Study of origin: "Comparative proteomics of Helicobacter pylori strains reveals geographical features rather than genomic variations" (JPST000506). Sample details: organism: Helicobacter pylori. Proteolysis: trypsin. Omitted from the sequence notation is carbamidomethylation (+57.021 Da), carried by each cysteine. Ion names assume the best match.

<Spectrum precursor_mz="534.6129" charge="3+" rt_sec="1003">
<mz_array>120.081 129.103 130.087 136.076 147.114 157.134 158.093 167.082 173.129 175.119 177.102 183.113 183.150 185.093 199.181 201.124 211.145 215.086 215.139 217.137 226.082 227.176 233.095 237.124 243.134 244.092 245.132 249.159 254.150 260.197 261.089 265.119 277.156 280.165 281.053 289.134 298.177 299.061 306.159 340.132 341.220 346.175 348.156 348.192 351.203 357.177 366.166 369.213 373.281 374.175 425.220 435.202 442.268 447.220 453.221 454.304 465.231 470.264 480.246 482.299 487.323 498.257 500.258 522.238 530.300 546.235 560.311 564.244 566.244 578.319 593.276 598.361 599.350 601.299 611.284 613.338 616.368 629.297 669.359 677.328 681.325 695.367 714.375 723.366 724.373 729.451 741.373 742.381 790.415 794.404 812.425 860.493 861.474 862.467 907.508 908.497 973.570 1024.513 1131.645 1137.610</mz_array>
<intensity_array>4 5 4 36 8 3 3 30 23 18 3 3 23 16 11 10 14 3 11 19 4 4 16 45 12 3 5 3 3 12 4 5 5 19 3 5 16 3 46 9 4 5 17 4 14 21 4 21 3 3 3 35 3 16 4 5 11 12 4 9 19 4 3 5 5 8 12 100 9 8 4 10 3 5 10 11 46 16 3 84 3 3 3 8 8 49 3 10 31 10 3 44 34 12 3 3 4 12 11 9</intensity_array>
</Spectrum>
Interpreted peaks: y1 175.12 | y2 306.16 | y3 435.20 | y4 564.24 | y5 677.33 | y6 790.42 | y8 1024.51 | y11 2+ 669.36 | b2 265.12 | b3 366.17 | b4 465.23 | b5 578.32 | b7 812.43 | y1-NH3 158.09 | y2-NH3 289.13 | y4-H2O 546.24 | y12-NH3 2+ 742.38 | b3-H2O 348.16 | b4-H2O 447.22 | b5-H2O 560.31 | b6-H2O 723.37 | b7-H2O 794.40 | a2 237.12 | int. TV-CO 173.13 | int. TV-H2O 183.11 | int. LI-CO 199.18 | int. TV 201.12 | int. IE-CO 215.14 | int. LI 227.18 | int. EM-CO 233.10 | int. IE 243.13 | int. IY-CO 249.16 | int. EM 261.09 | int. IY 277.16 | int. IYA 348.19 | imm Y 136.08
Sequence: TYTVIYALIEEMR
Posterior probability: 0.99
Competing matches: nothing close
PTMs: none
Formula: C73H116N16O22S
Calculated mass: 1600.8171 Da
Error: -0.1 ppm
Matched intensity: 49%
Bonds covered: 10 of 12
Protein: Translation initiation factor IF-2 (infB, P55972)
Protein positions: 822-834
Taxon: Helicobacter pylori
Observed mass: 1600.817 Da
Order not fixed by the main ion series: T1-Y2, Y6-A7